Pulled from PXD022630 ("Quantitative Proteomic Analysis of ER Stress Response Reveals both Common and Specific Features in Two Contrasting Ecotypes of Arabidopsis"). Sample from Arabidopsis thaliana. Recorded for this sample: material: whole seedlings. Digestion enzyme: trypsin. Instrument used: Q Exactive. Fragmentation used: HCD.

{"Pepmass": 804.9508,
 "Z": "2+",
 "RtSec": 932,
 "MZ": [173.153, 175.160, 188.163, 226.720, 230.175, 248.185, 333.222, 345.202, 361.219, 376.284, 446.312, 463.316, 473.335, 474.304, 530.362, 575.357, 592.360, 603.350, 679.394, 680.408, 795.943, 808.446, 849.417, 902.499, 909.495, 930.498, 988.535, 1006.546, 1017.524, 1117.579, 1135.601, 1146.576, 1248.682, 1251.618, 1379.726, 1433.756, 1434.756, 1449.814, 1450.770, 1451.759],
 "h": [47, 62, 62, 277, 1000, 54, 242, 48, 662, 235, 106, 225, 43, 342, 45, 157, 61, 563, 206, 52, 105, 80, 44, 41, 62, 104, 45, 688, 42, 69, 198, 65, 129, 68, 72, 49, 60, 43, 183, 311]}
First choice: [+229.1629]-MIEPTESESK[+229.1629], very high
Modified residues: a TMT 6/10/11-plex tag on the N-terminus and a TMT 6/10/11-plex tag on K10 | Calculated mass: 1607.8482 Da | Error: +24.1 ppm | Share of listed intensity explained: 79% | Bonds covered: 9 of 9 | Measured neutral mass: 1607.887 Da | Cleavage: one end was not made by the enzyme
Peak annotations:
  376.284 y1
  463.316 y2
  592.360 y3
  679.394 y4
  808.446 y5
  909.495 y6
  1006.546 y7
  1135.601 y8
  1248.682 y9
  361.219 b1
  474.304 b2
  603.350 b3
  930.498 b6
  1017.524 b7
  1146.576 b8
  988.535 y7-H2O
  1117.579 y8-H2O
  333.222 a1
  446.312 a2
  575.357 a3
  902.499 a6
  795.943 precursor-H2O++
  230.175 cleaved tag
  680.408 y4 isotope